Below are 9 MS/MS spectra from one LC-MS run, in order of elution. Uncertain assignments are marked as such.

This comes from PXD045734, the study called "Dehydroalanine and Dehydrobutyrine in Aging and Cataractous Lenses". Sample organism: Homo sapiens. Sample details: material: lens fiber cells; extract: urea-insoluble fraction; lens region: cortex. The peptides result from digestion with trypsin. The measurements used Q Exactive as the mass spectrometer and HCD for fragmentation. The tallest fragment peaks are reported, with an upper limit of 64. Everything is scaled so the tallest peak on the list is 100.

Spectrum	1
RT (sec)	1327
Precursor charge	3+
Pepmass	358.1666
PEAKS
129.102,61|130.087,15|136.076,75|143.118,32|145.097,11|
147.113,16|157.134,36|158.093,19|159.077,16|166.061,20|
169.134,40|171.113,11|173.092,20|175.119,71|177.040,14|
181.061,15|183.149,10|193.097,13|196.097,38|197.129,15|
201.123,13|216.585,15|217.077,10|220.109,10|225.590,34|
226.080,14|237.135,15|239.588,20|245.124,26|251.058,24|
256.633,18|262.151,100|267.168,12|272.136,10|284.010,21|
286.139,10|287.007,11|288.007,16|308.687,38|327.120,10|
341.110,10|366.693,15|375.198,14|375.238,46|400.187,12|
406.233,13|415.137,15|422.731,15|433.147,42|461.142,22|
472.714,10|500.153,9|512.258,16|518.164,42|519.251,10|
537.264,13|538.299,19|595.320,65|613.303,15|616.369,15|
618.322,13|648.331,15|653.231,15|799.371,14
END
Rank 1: QDD(-h2o)HGYISR
Est. probability: 45%
Could also be: QD(-h2o)DHGYISR - 40%
Same sequence; the site is what is uncertain.
Protein match: Alpha-crystallin A chain (CRYAA, P02489); Residues: 104-112
Fragment matches under the best match: imm. Y (136.076), y1-NH3 (158.093), y1 (175.119), b2-H2O (226.080), b4(2+) (239.588), y2-NH3 (245.124), y2 (262.151), b3 (341.110), y6(2+) (366.693), y3 (375.238), b4-NH3 (461.142), y8(2+) (472.714), b5-NH3 (518.164), y4 (538.299), y5 (595.320)

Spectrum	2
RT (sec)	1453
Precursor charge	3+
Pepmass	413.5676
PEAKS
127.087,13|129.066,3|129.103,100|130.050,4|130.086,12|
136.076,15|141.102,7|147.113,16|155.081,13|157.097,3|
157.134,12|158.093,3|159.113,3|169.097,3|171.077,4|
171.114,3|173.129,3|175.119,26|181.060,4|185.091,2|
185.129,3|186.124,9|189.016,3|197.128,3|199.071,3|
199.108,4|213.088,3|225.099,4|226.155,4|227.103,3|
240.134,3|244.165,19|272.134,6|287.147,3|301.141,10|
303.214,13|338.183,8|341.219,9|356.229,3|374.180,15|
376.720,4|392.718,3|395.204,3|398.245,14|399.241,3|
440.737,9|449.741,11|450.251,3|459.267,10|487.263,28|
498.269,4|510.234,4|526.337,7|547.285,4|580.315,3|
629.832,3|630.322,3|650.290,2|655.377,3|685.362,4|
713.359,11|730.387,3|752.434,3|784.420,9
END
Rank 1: (carb)-SRSLPEKGPPK
Est. probability: 85%
Protein match: Filensin (BFSP1, Q12934); Residues: 605-615
Fragment matches: y1-H2O (129.103), y1-NH3 (130.086), y1 (147.113), y3(2+) (171.114), y2-H2O (226.155), y2 (244.165), b2 (287.147), y3 (341.219), b3 (374.180), y7(2+) (376.720), y4 (398.245), b8-H2O(2+) (440.737), b8(2+) (449.741), a4 (459.267), b4 (487.263), b9(2+) (498.269), y5 (526.337), y6 (655.377), a6 (685.362), b6 (713.359), y7 (752.434)

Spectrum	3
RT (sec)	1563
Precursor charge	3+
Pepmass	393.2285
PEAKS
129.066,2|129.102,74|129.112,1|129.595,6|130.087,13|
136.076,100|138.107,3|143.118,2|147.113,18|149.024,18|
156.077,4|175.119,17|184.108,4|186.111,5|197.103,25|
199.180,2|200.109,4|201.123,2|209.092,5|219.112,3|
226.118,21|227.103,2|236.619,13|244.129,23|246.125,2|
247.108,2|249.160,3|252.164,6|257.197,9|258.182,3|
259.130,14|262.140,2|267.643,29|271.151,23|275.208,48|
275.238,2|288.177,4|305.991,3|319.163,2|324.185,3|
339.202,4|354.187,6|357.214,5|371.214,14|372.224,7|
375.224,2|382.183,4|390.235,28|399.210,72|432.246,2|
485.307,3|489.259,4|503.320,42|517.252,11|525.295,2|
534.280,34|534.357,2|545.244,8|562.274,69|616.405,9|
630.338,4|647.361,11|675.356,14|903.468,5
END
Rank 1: (cam)-GRQYLLDKK
Est. probability: 70%
Fragment matches: y1-H2O (129.102), imm. R (129.112), y2-NH3(2+) (129.595), y1-NH3 (130.087), imm. Y (136.076), y2(2+) (138.107), y1 (147.113), b3(2+) (200.109), internal DK (244.129), y4(2+) (252.164), y2-H2O (257.197), y2-NH3 (258.182), b2 (271.151), y2 (275.208), internal LDK (357.214), a3 (371.214), y3-H2O (372.224), b3-NH3 (382.183), y3 (390.235), b3 (399.210), y4-H2O (485.307), y4 (503.320), a4 (534.280), b4-NH3 (545.244), b4 (562.274), y5 (616.405), a5 (647.361), b5 (675.356), b7 (903.468)

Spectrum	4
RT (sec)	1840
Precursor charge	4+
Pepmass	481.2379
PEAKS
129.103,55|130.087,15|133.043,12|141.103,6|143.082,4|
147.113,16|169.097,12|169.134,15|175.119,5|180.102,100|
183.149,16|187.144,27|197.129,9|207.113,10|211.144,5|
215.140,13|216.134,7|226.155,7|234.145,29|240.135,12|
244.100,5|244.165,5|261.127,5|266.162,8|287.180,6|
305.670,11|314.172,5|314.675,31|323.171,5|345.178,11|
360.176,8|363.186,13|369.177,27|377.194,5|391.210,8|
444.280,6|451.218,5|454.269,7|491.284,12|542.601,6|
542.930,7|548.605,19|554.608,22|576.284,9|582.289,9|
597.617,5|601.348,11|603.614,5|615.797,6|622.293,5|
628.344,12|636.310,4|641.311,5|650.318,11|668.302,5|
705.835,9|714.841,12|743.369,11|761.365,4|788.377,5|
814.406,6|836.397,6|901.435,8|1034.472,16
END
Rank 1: LM(ox)SFRPIC(cam)SAN(deam)HKESK
Est. probability: 99%
Protein match: Beta-crystallin A3 (CRYBA1, P05813); Residues: 110-125
Fragment matches: y1-H2O (129.103), y1-NH3 (130.087), imm. C(cam) (133.043), y1 (147.113), b2-CH4SO (197.129), y2-H2O (216.134), y2 (234.145), b2 (261.127), y5-H2O(2+) (305.670), y5(2+) (314.675), y3-H2O (345.178), y3 (363.186), internal SFR (391.210), y8(2+) (451.218), y4 (491.284), y14(3+) (554.608), y15(3+) (603.614), y5 (628.344), y11(2+) (636.310), p(3+) (641.311), y6 (743.369), y7 (814.406), y8 (901.435)

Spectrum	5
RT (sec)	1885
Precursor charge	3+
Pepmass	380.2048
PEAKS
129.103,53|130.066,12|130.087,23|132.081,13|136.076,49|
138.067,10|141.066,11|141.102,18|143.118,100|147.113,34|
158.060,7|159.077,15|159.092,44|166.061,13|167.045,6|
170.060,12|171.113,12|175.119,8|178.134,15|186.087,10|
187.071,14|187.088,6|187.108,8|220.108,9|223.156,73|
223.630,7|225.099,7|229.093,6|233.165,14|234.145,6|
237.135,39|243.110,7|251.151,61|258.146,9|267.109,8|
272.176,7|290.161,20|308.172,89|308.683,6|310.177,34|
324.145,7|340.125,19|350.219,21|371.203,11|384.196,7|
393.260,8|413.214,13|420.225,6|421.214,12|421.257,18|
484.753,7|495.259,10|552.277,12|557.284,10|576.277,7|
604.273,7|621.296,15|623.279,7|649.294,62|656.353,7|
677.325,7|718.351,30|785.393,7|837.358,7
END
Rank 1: AVHLPS(-h2o)GGQYK
Est. probability: 90%
Protein match: Gamma-crystallin S (CRYGS, P22914); Residues: 85-95
Fragment matches: y1-H2O (129.103), y1-NH3 (130.087), imm. Y (136.076), a2 (143.118), y1 (147.113), b2 (171.113), internal GGQ (243.110), b3-H2O (290.161), b3 (308.172), y2 (310.177), internal VHL (350.219), a4 (393.260), y3-H2O (420.225), y3-NH3 (421.214), b4 (421.257), y9(2+) (484.753), y4 (495.259), y5 (552.277), y6-NH3 (604.273), y6 (621.296), y7 (718.351)

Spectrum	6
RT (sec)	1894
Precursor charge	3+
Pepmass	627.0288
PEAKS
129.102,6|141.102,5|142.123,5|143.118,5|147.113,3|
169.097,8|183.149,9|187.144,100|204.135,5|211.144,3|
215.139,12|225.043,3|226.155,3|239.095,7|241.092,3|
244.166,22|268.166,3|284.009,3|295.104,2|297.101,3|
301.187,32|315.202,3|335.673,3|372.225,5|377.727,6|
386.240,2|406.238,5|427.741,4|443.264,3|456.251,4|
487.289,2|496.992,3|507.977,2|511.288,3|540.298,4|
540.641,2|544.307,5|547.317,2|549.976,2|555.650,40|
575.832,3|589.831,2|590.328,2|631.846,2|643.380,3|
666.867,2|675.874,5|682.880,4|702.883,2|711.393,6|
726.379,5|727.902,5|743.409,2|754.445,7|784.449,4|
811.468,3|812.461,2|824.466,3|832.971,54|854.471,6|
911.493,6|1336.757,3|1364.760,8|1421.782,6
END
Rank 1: TIPITREEK(cam)PAVTAAPK
Est. probability: 50%
Could also be: TIPITREE(cam)KPAVTAAPK - 25%
Same sequence; the site is what is uncertain.
Fragment matches under the best match: y1-H2O (129.102), internal PA-CO (141.102), y1 (147.113), internal PA (169.097), internal IP-CO (183.149), a2 (187.144), internal IP (211.144), b2 (215.139), y2-H2O (226.155), y2 (244.166), internal PAV (268.166), y3 (315.202), y8(2+) (377.727), y4 (386.240), b7(2+) (406.238), y5 (487.289), internal PAVTAA (511.288), y15(3+) (555.650), y11-H2O(2+) (590.328), internal PITREE (726.379), y13(2+) (727.902), y8 (754.445), y14(2+) (784.449), b7 (811.468), y15-NH3(2+) (824.466), y15(2+) (832.971)

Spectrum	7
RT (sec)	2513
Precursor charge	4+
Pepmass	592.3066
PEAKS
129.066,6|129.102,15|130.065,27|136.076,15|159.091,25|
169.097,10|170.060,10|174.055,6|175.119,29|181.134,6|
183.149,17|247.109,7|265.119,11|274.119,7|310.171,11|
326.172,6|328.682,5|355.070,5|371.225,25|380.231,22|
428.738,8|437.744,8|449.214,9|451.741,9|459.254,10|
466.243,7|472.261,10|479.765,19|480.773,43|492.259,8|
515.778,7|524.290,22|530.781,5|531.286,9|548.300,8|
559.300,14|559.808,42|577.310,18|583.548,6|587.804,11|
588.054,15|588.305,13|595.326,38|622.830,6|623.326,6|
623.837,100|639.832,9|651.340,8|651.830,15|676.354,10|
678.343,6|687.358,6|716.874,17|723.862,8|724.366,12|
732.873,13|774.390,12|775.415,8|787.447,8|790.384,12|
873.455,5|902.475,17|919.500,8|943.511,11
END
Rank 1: EYRKPIDW(diox)GAASPAVQSFRR
Est. probability: 90%
Protein match: Gamma-crystallin S (CRYGS, P22914); Residues: 156-175
Fragment matches: internal GA (129.066), imm. Y (136.076), imm. W (159.091), internal PA (169.097), y1 (175.119), a2 (265.119), internal PID (326.172), b5-H2O(2+) (328.682), b3 (449.214), b7(2+) (451.741), y8-NH3(2+) (472.261), y8(2+) (480.773), y9-NH3(2+) (515.778), y9(2+) (524.290), y4-NH3 (548.300), b4-H2O (559.300), y10(2+) (559.808), b4 (577.310), p-H2O(4+) (587.804), p-NH3(4+) (588.054), p-NH3(4+) 13C (588.305), y11(2+) (595.326), y12(2+) (623.837), y5-NH3 (676.354), y13-H2O(2+) (723.862), y13-H2O(2+) 13C (724.366), y13(2+) (732.873), y6-NH3 (775.415), b6 (787.447), y14(2+) (790.384), b7 (902.475), y8-NH3 (943.511)

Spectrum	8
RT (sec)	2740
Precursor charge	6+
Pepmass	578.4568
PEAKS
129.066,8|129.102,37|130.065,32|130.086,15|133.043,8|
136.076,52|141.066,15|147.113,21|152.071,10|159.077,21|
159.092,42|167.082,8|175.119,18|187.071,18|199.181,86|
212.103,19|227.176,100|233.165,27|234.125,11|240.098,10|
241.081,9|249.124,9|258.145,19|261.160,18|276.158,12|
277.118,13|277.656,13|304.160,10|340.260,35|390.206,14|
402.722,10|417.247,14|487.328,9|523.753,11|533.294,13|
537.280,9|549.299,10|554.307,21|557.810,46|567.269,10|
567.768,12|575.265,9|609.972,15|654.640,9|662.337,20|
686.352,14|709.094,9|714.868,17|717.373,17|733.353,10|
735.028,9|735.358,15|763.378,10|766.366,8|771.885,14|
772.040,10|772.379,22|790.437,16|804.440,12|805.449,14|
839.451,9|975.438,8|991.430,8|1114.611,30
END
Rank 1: IIIFEQENFQGHSHELNGPC(cam)PNLKETGVEK with an M+1 precursor
Est. probability: 85%
Protein match: Beta-crystallin B2 (CRYBB2, P43320); Residues: 19-48
Fragment matches: y1-H2O (129.102), y1-NH3 (130.086), imm. C(cam) (133.043), internal TG-H2O (141.066), y1 (147.113), internal TG (159.077), a2 (199.181), internal PN (212.103), b2 (227.176), internal IF-CO (233.165), internal FE-CO (249.124), y2-H2O (258.145), internal IF (261.160), y2 (276.158), internal FE (277.118), b3 (340.260), internal IFE (390.206), b4 (487.328), y5 (533.294), y10-NH3(2+) (549.299), y10(2+) (557.810), y6 (662.337), y12(2+) (686.352), y13(2+) (714.868), y20(3+) (735.028), y20(3+) 13C (735.358), b13-H2O(2+) (763.378), y14(2+) (771.885), b13(2+) (772.379), y7 (790.437), y10 (1114.611)

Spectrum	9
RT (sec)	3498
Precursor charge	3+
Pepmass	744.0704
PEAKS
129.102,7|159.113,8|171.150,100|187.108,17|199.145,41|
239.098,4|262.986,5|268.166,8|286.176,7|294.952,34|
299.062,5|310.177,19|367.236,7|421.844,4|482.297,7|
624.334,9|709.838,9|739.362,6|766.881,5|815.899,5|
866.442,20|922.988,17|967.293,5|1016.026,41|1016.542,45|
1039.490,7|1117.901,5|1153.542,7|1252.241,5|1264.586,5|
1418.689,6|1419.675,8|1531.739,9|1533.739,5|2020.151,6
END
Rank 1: VVSVLTVLHQDWLN(deam)GKEYK with an M+1 precursor
Est. probability: 90%
Fragment matches: y1-H2O (129.102), internal VS-CO (159.113), a2 (171.150), internal VS (187.108), b2 (199.145), b3-H2O (268.166), b3 (286.176), y2 (310.177), b4-H2O (367.236), y5 (624.334), y11(2+) (709.838), y6 (739.362), y13(2+) (815.899), y14(2+) (866.442), y15(2+) (922.988), y17(2+) (1016.026), y9 (1153.542), y10-NH3 (1264.586), y11 (1418.689), y12 (1531.739)